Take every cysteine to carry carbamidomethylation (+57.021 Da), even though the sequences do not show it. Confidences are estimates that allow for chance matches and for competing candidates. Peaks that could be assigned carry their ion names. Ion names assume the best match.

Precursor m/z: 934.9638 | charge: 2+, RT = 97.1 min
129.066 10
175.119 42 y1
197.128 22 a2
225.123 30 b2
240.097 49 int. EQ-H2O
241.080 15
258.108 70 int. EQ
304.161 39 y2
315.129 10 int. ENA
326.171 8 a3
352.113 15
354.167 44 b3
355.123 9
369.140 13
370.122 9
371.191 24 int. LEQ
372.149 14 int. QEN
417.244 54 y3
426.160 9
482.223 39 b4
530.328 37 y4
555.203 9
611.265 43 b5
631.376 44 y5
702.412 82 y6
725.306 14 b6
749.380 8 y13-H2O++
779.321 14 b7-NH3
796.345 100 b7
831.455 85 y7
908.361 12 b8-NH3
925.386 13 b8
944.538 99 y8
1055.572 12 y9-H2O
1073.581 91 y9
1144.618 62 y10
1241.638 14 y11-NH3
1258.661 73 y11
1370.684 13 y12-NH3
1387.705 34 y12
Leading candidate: [Gln->pyro-Glu]-QLEQENAELEATLLER
Estimated probability: 0.99
Mods: cyclisation to pyroglutamate on the N-terminus
Molecular formula: C79H129N21O31
Error: -1.8 ppm
Bonds covered: 14 of 15
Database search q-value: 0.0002
Protein match: Keratin, type I cuticular Ha8 (KRT38, O76015)
Residues: 124-139
Protein's organism: Homo sapiens
Order not shown by the fragments: Q1-L2

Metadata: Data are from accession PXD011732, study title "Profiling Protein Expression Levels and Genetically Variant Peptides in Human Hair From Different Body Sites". The sample was taken from Homo sapiens. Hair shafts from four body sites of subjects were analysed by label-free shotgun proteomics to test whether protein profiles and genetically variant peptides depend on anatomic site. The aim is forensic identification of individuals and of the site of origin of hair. Digestion of the proteins employed trypsin. The peptide ions were fragmented by HCD; the mass spectrometer was Q Exactive.